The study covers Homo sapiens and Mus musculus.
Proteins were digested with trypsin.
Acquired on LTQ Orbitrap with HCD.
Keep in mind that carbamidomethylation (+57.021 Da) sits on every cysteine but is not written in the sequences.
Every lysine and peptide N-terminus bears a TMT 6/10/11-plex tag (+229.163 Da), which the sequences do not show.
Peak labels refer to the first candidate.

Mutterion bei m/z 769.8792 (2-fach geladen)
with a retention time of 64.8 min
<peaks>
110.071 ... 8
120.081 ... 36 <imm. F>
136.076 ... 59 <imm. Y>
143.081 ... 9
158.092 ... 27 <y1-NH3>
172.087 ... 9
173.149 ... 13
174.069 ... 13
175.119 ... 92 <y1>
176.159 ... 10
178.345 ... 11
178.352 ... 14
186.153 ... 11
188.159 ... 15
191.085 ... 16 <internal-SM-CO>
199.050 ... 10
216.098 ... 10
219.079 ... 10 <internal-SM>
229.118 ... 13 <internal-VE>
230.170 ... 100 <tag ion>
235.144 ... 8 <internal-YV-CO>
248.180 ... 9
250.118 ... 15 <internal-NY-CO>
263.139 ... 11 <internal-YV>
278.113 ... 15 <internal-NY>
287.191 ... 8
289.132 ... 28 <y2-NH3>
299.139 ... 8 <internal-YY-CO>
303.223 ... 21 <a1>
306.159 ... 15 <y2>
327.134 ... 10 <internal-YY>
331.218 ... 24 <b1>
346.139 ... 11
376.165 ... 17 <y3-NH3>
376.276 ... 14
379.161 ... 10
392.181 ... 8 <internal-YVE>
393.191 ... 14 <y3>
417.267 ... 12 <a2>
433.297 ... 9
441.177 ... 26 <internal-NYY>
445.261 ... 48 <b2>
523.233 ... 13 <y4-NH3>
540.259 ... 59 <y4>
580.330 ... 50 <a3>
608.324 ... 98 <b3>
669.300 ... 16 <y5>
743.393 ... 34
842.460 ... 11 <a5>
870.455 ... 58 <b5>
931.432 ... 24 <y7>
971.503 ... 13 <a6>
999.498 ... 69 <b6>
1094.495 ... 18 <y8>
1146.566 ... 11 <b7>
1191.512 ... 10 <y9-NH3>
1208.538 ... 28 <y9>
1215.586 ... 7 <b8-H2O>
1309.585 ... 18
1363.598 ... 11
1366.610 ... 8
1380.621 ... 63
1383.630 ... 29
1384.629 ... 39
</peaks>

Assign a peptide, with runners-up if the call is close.
TNYYVEFSMR
How sure: 99%

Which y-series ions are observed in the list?
y1, y2, y3, y4, y5, y7, y8 and y9.

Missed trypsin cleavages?
No missed sites.